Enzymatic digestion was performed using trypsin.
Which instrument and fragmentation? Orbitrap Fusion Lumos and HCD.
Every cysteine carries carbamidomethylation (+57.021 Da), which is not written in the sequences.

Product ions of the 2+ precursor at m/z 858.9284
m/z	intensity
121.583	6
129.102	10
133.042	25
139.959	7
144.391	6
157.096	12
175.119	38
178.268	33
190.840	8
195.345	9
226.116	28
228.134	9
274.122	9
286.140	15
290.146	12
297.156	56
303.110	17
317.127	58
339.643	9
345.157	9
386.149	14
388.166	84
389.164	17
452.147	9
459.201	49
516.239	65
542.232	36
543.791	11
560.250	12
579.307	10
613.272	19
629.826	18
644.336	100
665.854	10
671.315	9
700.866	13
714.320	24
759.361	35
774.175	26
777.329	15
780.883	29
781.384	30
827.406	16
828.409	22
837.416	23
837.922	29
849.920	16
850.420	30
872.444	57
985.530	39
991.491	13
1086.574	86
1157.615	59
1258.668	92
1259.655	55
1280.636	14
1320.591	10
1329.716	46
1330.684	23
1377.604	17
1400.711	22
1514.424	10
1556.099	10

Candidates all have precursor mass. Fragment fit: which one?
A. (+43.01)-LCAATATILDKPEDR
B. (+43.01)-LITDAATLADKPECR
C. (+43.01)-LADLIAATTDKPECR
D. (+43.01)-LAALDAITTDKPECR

A = (+43.01)-LCAATATILDKPEDR.

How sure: very likely, 90%
Peak annotations:
129.102 a(1)
133.042 imm(C(cam))
157.096 b(1)
175.119 y(1)
290.146 y(2)
303.110 internal CAA
317.127 b(2)
388.166 b(3)
459.201 b(4)
516.239 y(4)
542.232 b(5)-18
543.791 y(9)^2
560.250 b(5)
579.307 y(10)^2
613.272 b(6)-18
629.826 y(11)^2
644.336 y(5)
700.866 y(13)^2
714.320 b(7)-18
759.361 y(6)
780.883 y(14)^2
781.384 y(14)^2 M+1
827.406 b(8)-18
849.920 prec-18^2
850.420 prec-17^2
872.444 y(7)
985.530 y(8)
1086.574 y(9)
1157.615 y(10)
1258.668 y(11)
1329.716 y(12)